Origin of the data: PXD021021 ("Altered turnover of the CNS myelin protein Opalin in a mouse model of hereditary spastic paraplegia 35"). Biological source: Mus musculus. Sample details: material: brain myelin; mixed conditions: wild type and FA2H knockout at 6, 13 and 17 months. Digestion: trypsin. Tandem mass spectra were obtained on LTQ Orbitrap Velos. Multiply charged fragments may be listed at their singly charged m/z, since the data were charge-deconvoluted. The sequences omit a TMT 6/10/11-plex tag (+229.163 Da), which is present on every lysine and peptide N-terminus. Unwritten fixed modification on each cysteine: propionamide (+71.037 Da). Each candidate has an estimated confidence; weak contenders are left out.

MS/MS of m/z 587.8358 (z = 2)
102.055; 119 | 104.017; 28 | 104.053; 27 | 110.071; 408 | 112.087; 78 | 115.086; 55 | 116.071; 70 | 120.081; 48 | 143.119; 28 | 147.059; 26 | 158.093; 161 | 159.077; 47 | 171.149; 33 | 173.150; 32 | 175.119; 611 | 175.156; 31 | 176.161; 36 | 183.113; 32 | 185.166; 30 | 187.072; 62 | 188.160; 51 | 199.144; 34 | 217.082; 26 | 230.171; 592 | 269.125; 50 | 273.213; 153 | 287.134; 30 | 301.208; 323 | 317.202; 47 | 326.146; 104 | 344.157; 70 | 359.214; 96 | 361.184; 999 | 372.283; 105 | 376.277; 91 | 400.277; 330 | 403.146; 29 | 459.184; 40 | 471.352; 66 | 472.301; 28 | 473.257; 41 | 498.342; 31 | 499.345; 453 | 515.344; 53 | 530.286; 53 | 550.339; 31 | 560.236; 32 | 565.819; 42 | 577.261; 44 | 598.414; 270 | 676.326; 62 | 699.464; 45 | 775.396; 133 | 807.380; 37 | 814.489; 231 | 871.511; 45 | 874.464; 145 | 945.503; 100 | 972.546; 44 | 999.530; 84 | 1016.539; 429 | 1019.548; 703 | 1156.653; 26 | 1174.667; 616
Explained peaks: 102.06 = immonium E, 112.09 = immonium R-NH3, 158.09 = y1-NH3, 159.08 = internal GE-CO, 171.15 = internal VV-CO, 175.12 = y1, 187.07 = internal GE, 199.14 = internal VV, 217.08 = internal TD, 230.17 = tag ion, 273.21 = a1, 287.13 = y2-NH3, 301.21 = b1, 344.16 = y3-NH3, 361.18 = y3, 372.28 = a2, 400.28 = b2, 403.15 = internal TDGE, 459.18 = y4-NH3, 471.35 = a3, 499.35 = b3, 560.24 = y5-NH3, 577.26 = y5, 598.41 = b4, 676.33 = y6, 699.46 = b5, 775.40 = y7, 814.49 = b6, 871.51 = b7, 874.46 = y8, 1174.67 = p
Match: AVVVTDGER (0.99)
Mods: only the fixed ones | Calculated mass: 1173.6556 Da | Precursor error: +1.2 ppm | Bonds covered: 8 of 8 | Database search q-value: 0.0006 | Order not shown by the fragments: none